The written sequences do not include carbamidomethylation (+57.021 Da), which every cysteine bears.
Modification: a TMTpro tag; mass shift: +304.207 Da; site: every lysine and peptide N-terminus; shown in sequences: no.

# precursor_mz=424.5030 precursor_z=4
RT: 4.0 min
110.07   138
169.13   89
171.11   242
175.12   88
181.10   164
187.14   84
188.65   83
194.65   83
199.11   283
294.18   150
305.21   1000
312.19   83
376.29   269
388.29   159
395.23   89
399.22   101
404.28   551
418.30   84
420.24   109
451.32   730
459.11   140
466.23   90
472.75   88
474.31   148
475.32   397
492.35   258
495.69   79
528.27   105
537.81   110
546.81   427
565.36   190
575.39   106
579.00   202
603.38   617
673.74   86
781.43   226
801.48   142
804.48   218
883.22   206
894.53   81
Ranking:
  VAQPTITDNK (secure)
Modified residues: only the fixed ones
Calculated mass: 1693.9860 Da
Mass error: -1.8 ppm
From protein: Filamin-A (FLNA, P21333)
Position in protein: 1815-1824
Peak labels: {"y(1) +K": 451.32, "y(2) +N": 565.36, "y(4) +TD": 781.43, "y(5) +I": 894.53, "y(7)^2+ +PT": 546.81, "b(1) +V": 404.28, "b(2) +A": 475.32, "b(3) +Q": 603.38, "b(5) +PT": 801.48, "y(7)-H2O^2+": 537.81, "a(1)": 376.29, "a(3)": 575.39, "precursor-NH3^4+": 420.24, "internal-PT-CO": 171.11, "internal-PT-H2O": 181.10, "internal-PT": 199.11, "internal-PTI-H2O": 294.18, "internal-PTI": 312.19, "tag ion": 305.21}

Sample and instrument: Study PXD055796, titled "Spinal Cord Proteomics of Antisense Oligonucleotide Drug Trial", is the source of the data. The sample is from Homo sapiens. Sample conditions: run type: fraction series; material: spinal cord tissue; extract: high-pH reversed-phase peptide fraction; fraction: 87. Proteolysis was carried out with trypsin. Instrument: Orbitrap Astral, HCD.